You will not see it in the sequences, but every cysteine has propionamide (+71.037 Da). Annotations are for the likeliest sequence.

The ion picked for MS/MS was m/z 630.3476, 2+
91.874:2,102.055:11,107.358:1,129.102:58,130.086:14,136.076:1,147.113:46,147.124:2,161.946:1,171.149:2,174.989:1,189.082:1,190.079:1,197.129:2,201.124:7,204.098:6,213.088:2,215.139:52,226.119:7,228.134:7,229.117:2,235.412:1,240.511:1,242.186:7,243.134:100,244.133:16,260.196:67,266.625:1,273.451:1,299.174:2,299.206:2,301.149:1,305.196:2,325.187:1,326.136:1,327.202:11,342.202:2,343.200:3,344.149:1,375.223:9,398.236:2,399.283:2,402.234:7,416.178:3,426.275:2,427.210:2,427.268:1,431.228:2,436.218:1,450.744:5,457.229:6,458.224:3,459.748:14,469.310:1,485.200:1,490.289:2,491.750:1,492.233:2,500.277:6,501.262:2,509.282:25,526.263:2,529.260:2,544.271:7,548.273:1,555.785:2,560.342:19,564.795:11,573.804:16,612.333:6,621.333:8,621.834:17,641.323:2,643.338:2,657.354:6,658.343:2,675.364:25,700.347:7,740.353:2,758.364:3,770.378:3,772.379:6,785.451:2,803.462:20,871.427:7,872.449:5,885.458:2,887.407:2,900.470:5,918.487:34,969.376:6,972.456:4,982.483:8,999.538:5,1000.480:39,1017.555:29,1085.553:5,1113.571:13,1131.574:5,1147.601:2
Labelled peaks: {"y1": 147.113, "y2": 260.196, "y3": 375.223, "y5": 560.342, "y6": 675.364, "y7": 803.462, "y7^2": 402.234, "y8": 918.487, "y8^2": 459.748, "y9": 1017.555, "y9^2": 509.282, "y10^2": 573.804, "b2": 243.134, "b3": 342.202, "b4": 457.229, "b6": 700.347, "b8": 885.458, "b10": 1113.571, "y1-18": 129.102, "y1-17": 130.086, "y2-18": 242.186, "y6-18": 657.354, "y6-17": 658.343, "y7-18": 785.451, "y8-18": 900.470, "y8-18^2": 450.744, "y9-18": 999.538, "y9-18^2": 500.277, "y10-18^2": 564.795, "b9-18": 982.483, "b9-18^2": 491.750, "b9-17^2": 492.233, "a2": 215.139, "p-18^2": 621.333, "p-17^2": 621.834, "internal-EV-28": 201.124, "internal-EV": 229.117, "internal-KN(deam)G": 301.149, "internal-VDK": 343.200, "internal-DKN(deam)G": 416.178, "internal-VDKN(deam)": 458.224, "imm E": 102.055}
Leading candidate: IEVDKN(deam)GKDLK
Confidence: almost certain
Formula: C54H94N14O20
Explained intensity: 76%
From protein: Versican core protein (VCAN, P13611)
Species: Homo sapiens
Order not shown by the fragments: G7-K8

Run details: Sampled organism(s): Homo sapiens. Conditions of this sample: material: brain tissue, Brodmann area 39; extract: sarkosyl-insoluble fraction; clinical group: Pick's disease. Protease: trypsin. The spectra come from Q Exactive HF, and fragmentation was by HCD.